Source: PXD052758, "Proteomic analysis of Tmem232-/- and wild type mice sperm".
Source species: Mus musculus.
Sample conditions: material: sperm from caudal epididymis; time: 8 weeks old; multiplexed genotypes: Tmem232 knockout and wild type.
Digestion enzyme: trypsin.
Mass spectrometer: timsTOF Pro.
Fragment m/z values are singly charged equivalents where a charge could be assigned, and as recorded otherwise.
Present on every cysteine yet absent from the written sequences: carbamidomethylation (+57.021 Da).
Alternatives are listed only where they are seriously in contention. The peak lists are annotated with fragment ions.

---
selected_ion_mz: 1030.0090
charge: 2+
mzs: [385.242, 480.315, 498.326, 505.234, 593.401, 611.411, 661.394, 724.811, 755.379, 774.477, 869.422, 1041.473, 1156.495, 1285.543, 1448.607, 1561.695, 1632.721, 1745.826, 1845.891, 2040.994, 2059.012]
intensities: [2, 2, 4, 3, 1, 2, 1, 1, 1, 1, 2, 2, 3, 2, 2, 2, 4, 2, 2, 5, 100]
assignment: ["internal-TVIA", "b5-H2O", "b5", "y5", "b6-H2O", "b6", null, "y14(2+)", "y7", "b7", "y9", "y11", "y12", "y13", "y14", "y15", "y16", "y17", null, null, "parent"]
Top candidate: ITVIAIYEDGDGGHLTGN[+0.9840]GR
Match probability: 90%
Explained intensity: 94%; Organism: Mus musculus